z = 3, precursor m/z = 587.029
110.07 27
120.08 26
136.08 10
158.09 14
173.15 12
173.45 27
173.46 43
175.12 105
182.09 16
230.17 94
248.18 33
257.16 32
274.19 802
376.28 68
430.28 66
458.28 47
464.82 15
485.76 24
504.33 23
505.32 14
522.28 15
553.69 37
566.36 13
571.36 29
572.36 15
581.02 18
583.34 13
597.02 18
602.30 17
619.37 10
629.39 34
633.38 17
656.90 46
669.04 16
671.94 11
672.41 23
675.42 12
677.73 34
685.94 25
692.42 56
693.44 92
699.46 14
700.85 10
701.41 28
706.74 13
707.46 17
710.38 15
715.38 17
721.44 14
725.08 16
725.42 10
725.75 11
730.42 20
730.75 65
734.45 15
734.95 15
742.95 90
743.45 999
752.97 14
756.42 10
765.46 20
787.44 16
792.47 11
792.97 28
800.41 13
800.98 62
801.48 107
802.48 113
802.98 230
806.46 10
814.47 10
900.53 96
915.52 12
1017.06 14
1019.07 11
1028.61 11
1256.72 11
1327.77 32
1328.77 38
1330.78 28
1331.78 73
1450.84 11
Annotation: y1 (175.12); y2 (274.19); y5(2+) (430.28); b1 (458.28); b2 (571.36); b3 (672.41); b5 (900.53); b6(2+) (629.39); b7(2+) (685.94); b8(2+) (743.45); y1-17 (158.09); y2-17 (257.16); b8-18(2+) (734.45); p-18(3+) (581.02); int. LDK[TMT6plex]L (699.46); int. DK[TMT6plex]LD (701.41); cleaved tag (230.17); b8-18(2+) isotope (734.95)
Assignment: [TMT6plex]-K[Succinyl]LTLDK[TMT6plex]LDVR [0.90]
Chemical formula: C73[13C]8H141N17[15N]2O23
Intensity explained: 56%
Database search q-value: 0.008
Species: Homo sapiens
Observed mass: 1758.065 Da

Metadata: Sampled organism(s): Homo sapiens. Recorded for this sample: material: sperm from semen; clinical group: normal. Enzymatic digestion was performed using trypsin. Fragmentation by HCD; spectra measured on Orbitrap Fusion.